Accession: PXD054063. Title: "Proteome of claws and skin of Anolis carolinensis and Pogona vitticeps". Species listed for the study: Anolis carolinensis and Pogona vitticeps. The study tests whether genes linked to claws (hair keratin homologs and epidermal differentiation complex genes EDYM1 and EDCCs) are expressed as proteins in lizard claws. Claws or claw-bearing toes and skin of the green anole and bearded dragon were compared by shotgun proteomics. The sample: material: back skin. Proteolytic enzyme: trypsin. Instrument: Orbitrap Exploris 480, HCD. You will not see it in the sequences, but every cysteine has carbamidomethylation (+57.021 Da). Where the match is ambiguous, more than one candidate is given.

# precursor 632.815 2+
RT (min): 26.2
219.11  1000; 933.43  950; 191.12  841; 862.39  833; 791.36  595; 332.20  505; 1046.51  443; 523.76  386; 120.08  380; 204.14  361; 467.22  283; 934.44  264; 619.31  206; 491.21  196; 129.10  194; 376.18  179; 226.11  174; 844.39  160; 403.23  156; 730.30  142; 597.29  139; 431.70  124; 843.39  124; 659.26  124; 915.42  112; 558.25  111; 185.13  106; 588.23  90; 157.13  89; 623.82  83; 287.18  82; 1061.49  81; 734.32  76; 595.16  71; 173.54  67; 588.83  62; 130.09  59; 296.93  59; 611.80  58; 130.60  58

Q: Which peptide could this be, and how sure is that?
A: AFLAAGDKDGDGK (0.99)

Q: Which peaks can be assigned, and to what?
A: 204.14 = y2 | 376.18 = y4 | 491.21 = y5 | 619.31 = y6 | 791.36 = y8 | 862.39 = y9 | 431.70 = y9(2+) | 933.43 = y10 | 467.22 = y10(2+) | 1046.51 = y11 | 523.76 = y11(2+) | 597.29 = y12(2+) | 219.11 = b2 | 332.20 = b3 | 403.23 = b4 | 1061.49 = b11 | 129.10 = y1-18 | 130.09 = y1-17 | 844.39 = y9-18 | 915.42 = y10-18 | 191.12 = a2 | 157.13 = LA-28 internal | 185.13 = LA internal | 120.08 = immonium F

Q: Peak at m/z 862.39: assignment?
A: Peak at m/z 862.39, assigned y9: the last 9 residues (AGDKDGDGK), charge 1+.

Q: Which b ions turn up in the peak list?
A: b2, b3, b4 and b11.

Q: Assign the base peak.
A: What appears at m/z 219.11 is b2, namely the first 2 residues (AF), charge 1+.